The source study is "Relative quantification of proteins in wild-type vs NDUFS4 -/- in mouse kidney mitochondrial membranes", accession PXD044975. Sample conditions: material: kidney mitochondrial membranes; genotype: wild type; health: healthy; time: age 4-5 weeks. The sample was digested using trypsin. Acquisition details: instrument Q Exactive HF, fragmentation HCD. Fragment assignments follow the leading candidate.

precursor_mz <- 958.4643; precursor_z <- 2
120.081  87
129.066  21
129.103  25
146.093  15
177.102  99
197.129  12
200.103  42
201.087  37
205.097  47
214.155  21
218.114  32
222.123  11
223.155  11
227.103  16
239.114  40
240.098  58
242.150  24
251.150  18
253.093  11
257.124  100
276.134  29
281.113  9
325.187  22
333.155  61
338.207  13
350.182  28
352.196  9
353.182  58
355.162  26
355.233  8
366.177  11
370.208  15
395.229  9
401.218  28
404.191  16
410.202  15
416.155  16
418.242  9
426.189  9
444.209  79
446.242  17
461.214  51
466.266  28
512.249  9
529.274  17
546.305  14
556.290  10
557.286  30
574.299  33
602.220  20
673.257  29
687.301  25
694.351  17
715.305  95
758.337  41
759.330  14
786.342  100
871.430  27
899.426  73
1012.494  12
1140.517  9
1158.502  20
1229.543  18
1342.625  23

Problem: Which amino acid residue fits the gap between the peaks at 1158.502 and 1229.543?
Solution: The observed gap, 71.041, agrees with the residue mass of alanine (A), 71.037.

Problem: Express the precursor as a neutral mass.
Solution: It is 1914.914 Da, since (m/z − 1.00728) × 2 gives that value.

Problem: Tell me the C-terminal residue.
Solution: Alanine [A].

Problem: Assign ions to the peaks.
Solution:
120.081	imm. F
177.102	a2
200.103	y2-H2O
201.087	y2-NH3
205.097	b2
218.114	y2
242.150	int LAG
333.155	b3
355.162	int PEQ
355.233	int QIL
366.177	int DHL
370.208	int QQI
404.191	int FQQ
416.155	int YDH
444.209	y4
461.214	b4
546.305	a5
556.290	b5-H2O
574.299	b5
694.351	y6
1158.502	y10
1229.543	y11
1342.625	y12

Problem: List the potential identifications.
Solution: GFQQILAGEYDHLPEQA, very strong, 99%

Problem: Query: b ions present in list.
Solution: b2, b3, b4 and b5.